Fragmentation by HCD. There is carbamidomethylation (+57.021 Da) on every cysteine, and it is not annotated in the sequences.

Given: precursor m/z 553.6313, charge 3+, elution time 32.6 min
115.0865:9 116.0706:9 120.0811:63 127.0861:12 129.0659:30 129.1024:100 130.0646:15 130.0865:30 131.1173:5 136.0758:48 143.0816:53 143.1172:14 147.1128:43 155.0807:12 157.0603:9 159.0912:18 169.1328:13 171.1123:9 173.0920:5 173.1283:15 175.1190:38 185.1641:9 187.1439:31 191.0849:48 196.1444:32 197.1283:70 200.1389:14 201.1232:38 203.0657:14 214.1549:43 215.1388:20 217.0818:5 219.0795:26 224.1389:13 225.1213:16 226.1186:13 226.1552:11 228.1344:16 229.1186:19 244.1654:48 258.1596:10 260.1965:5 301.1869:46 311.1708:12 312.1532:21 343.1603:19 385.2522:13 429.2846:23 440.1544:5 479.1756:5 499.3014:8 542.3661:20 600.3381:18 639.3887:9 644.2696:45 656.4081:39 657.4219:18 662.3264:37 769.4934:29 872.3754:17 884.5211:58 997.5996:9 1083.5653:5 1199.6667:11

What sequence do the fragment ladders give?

Converting the precursor at m/z 553.6313 (3+) to neutral mass gives 1657.872 Da.

y ions in order from the C-terminus, measured from water plus a proton (19.018):
y1 147.1128: +128.0950 = K
y2 244.1654: +97.0526 = P
y3 301.1869: +57.0215 = G
y4 429.2846: +128.0977 = K
y5 542.3661: +113.0815 = L/I
y6 656.4081: +114.0420 = N
y7 769.4934: +113.0853 = L/I
y8 884.5211: +115.0277 = D
y9 997.5996: +113.0785 = L/I
y11 1199.6667: +202.0671 = maybe A + M, or D + S; order not shown
Gap between the last y ion and the whole peptide (MH+): 459.21 = a gap of unknown composition

What the steps support is {459.21}{202.0671}LDLNLKGPK; they leave the rest open. Mass does not tell L from I, so L stands for either.

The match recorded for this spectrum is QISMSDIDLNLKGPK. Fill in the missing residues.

Gap 459.21 -> QISM (459.215)
Gap 202.0671 -> SD (202.059)
Whole peptide: calculated 1657.871 Da, measured 1657.872.

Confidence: confident, 99%
Fragment matches:
129.1024 y1-H2O
130.0865 y1-NH3
147.1128 y1
214.1549 a2
224.1389 b2-H2O
225.1213 b2-NH3
226.1552 y2-H2O
244.1654 y2
301.1869 y3
311.1708 b3-H2O
312.1532 b3-NH3
343.1603 int. DLN
385.2522 y7 2+
429.2846 y4
499.3014 y9 2+
542.3661 y5
600.3381 y11 2+
639.3887 y6-NH3
644.2696 b6-H2O
656.4081 y6
769.4934 y7
872.3754 b8-H2O
884.5211 y8
997.5996 y9
1199.6667 y11